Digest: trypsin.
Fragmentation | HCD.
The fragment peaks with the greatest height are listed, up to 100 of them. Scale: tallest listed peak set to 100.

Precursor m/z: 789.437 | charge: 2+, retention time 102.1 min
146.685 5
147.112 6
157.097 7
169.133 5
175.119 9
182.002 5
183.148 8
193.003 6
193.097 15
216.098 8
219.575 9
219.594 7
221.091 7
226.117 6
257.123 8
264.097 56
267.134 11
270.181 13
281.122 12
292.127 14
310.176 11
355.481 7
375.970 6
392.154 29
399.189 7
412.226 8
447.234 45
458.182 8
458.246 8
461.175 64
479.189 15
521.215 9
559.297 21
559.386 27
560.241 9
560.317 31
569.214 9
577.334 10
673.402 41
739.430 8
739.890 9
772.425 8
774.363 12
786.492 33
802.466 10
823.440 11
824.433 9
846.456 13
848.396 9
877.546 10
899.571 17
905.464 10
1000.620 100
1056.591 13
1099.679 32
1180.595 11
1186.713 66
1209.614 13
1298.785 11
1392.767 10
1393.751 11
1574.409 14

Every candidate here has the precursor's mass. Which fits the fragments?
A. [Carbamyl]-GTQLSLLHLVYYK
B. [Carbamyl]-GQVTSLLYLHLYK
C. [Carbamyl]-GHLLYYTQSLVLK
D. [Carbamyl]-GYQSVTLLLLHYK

Final answer: D, [Carbamyl]-GYQSVTLLLLHYK. How many b and y ions does each candidate match? 3 for A, 6 for B, 3 for C and 15 for D.

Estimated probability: 99%
Annotated peaks:
y1	147.112
internal QS	216.098
b2	264.097
internal YQ	292.127
y2	310.176
b3	392.154
y3	447.234
b4-H2O	461.175
b4	479.189
b5-H2O	560.241
y4	560.317
y5	673.402
y12++	739.430
b7-H2O	774.363
y6	786.492
y7	899.571
b8	905.464
y8	1000.620
y9	1099.679
y10	1186.713